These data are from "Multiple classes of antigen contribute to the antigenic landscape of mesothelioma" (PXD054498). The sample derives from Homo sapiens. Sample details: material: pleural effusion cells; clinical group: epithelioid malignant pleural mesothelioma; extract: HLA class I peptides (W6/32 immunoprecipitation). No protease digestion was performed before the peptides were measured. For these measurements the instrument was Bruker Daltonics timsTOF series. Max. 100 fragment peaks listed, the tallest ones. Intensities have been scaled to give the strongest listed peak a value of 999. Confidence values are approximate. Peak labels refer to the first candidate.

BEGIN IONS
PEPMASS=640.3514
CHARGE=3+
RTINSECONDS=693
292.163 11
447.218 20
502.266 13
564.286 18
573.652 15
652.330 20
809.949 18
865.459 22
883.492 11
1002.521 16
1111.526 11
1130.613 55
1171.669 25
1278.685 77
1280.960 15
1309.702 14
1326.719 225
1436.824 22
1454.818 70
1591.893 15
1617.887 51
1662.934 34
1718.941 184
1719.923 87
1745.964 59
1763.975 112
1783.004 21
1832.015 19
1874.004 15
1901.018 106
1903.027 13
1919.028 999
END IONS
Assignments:
ion	m/z
b4-H2O	447.218
y16 3+	573.652
y7	652.330
y9	865.459
y10	1002.521
y11	1130.613
y13-NH3	1309.702
y13	1326.719
y14-H2O	1436.824
y14	1454.818
b15	1591.893
y15	1617.887
b16	1662.934
y16	1718.941
y16 iso1	1719.923
b17-H2O	1745.964
b17	1763.975
y17	1832.015
prec	1919.028
Peptide call: SITYKPVKHGRPGIGATH (confidence 0.99)
PTMs: none; Formula: C86H139N27O23; Species: Homo sapiens; Neutral mass: 1918.032 Da